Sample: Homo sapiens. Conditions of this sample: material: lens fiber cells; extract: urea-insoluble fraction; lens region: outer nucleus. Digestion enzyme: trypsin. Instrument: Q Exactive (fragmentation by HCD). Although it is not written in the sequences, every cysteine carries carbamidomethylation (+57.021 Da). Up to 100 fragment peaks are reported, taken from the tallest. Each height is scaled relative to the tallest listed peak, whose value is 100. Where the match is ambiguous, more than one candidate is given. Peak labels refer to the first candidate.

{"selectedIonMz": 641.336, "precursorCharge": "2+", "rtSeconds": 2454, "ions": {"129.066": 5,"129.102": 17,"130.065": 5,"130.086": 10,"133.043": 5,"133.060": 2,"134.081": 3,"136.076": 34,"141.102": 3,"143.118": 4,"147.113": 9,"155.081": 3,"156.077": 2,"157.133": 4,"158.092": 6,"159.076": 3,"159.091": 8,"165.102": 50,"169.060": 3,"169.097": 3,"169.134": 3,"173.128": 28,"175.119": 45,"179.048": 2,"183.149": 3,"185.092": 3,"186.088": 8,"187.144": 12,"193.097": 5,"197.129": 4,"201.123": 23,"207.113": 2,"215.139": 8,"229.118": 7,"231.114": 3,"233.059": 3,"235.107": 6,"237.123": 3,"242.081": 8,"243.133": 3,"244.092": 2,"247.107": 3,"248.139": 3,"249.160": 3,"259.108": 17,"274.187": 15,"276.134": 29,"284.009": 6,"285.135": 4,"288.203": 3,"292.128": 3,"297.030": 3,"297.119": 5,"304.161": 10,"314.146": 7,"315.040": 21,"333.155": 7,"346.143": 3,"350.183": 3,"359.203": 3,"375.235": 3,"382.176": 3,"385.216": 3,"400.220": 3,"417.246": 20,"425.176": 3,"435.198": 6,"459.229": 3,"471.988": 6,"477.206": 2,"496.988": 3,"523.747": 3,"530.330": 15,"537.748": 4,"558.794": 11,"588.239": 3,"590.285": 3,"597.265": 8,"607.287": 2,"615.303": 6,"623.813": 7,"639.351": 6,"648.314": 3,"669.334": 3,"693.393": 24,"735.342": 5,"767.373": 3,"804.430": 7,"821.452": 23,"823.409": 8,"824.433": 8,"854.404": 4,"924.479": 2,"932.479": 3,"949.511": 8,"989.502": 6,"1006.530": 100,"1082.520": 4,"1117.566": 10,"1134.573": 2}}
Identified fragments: 175.119 -> y1 +R, 304.161 -> y2 +E, 417.246 -> y3 +L, 530.330 -> y4 +I, 693.393 -> y5 +Y, 821.452 -> y6 +Q, 949.511 -> y7 +Q, 1006.530 -> y8 +G, 276.134 -> b2 +FQ, 333.155 -> b3 +G, 158.092 -> y1-NH3, 400.220 -> y3-NH3, 804.430 -> y6-NH3, 932.479 -> y7-NH3, 989.502 -> y8-NH3, 1117.566 -> y9-NH3, 558.794 -> y9-H2O++, 259.108 -> b2-NH3, 248.139 -> a2, 186.088 -> internal QG, 215.139 -> internal LE-CO, 243.133 -> internal LE, 292.128 -> internal QY, 314.146 -> internal QGQ, 477.206 -> internal GQQY, 136.076 -> imm. Y
Rank 1: FQGQQYILER [confident]
Modified residues: none
Chemical formula: C58H88N16O17
Monoisotopic mass: 1280.6513 Da
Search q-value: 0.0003
Source protein: Beta-crystallin A4 (CRYBA4, P53673)
Residues: 62-71
Taxon: Homo sapiens
Peptide ends: one end was not made by the enzyme
Stretches of unproven order: F1-Q2